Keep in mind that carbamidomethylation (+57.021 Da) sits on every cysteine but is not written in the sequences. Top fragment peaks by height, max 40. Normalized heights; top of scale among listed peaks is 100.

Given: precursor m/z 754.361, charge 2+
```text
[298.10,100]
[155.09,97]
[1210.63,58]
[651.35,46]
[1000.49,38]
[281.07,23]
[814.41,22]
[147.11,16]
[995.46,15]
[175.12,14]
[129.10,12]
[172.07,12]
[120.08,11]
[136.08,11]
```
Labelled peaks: 147.11 is y1; 651.35 is y7; 814.41 is y8; 1000.49 is y9; 1210.63 is y11; 298.10 is b2; 129.10 is y1-H2O; 172.07 is int. GGG; 136.08 is imm. Y
Candidates, best first:
1) HCPIWYGYGGGLK (0.90)
Molecular formula: C71H98N18O17S
Matched intensity: 66%
Bond coverage: 5 of 12
Precursor neutral mass: 1506.707 Da
Order taken from the database: H1-C2, P3-I4, G7-L12

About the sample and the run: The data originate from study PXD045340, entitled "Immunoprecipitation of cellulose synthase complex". Source organism: Arabidopsis thaliana. The sample: material: seedlings; genotype: expressing LTi6b-GFP; treatment: control bait LTi6b-GFP; time: 10 days old; extract: GFP-Trap immunoprecipitation, on-bead trypsin digest. For digestion, trypsin was used. Run on Q Exactive, fragmented with HCD.